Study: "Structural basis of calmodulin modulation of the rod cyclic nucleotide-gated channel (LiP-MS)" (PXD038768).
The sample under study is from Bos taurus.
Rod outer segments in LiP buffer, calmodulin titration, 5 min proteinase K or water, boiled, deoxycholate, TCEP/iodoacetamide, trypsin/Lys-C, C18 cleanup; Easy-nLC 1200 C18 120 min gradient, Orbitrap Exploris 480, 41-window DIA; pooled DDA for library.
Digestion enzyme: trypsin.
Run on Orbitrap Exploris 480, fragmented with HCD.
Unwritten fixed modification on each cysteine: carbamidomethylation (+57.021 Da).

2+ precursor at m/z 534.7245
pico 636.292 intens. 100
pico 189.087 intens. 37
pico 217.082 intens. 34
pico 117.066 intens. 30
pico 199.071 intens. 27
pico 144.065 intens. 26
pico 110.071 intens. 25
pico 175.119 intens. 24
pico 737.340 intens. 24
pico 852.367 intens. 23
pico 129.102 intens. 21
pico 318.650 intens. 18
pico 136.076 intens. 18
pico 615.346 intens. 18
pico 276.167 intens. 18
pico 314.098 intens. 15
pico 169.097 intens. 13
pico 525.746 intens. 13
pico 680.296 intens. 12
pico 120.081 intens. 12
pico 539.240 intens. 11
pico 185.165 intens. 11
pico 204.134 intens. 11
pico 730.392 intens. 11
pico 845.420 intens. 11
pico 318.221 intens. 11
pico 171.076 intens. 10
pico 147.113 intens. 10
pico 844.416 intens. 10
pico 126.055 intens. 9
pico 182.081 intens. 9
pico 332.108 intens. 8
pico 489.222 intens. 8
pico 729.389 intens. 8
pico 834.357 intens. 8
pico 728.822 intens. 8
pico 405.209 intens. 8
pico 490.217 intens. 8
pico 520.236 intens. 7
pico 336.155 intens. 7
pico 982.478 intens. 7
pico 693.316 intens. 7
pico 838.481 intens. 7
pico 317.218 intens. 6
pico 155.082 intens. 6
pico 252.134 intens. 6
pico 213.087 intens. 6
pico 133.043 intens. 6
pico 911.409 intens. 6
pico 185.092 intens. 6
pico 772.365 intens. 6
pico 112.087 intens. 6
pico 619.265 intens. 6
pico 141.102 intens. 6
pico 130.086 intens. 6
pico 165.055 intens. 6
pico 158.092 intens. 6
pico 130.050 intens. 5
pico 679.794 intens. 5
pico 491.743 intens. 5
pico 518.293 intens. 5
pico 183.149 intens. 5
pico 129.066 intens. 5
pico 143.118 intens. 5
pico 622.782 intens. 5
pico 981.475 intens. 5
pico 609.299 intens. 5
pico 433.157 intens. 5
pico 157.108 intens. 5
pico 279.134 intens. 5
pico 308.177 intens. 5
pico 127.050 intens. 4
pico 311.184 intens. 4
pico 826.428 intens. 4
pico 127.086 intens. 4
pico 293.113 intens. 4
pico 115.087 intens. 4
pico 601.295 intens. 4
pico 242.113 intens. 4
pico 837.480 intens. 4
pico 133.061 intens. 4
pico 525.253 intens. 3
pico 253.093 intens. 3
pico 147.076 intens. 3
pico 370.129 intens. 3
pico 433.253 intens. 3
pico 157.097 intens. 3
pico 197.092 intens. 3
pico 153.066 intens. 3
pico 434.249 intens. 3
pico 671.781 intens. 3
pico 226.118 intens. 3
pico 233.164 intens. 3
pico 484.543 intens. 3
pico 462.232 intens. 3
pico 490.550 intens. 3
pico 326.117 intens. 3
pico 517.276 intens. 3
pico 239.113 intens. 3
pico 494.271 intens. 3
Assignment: DTDTPGRCF, confident, 99%
Error: +0.2 ppm | Backbone bonds with an ion: 5 of 8 | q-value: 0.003 | Protein match: Peripherin-2 (PRPH2, P17810) | Protein positions: 143-151 | Termini: one end was not made by the enzyme
Identified fragments:
| m/z | ion |
|---|---|
| 112.087 | immonium R-NH3 |
| 120.081 | immonium F |
| 133.043 | immonium C(cam) |
| 189.087 | a2 |
| 199.071 | b2-H2O |
| 217.082 | b2 |
| 311.184 | int PGR |
| 314.098 | b3-H2O |
| 318.650 | y5(2+) |
| 326.117 | y2 |
| 332.108 | b3 |
| 433.157 | b4 |
| 539.240 | y4 |
| 619.265 | y5-NH3 |
| 636.292 | y5 |
| 737.340 | y6 |
| 834.357 | y7-H2O |
| 852.367 | y7 |